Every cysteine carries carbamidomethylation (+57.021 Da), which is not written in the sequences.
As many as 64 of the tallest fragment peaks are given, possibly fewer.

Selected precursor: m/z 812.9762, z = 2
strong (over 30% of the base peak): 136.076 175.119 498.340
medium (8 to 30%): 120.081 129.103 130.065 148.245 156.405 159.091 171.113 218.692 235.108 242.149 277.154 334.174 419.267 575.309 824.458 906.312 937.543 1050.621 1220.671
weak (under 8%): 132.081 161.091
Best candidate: VAYLQIINPDPLIR
Confidence in the match: confident, 99%
Molecular formula: C76H125N19O20 | Precursor error: +1.9 ppm | Explained intensity: 71% | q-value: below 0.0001 | Residues whose order the peaks leave open: V1-A2, L4-Q5, N8-D10, P11-I13
Matched peaks: 136.076 imm. Y; 171.113 b2; 175.119 y1; 235.108 int AY; 242.149 int LQ; 277.154 int YL; 334.174 b3; 498.340 y4; 575.309 b5; 824.458 y7; 937.543 y8; 1050.621 y9

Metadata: Organisms in this study: Candida albicans and Proteus mirabilis HI4320. Experimental condition: strain: HI4320; medium: KBM cell culture medium; treatment: none (unconditioned medium); time: 5 h. The peptides result from digestion with trypsin. Source instrument: Q Exactive HF.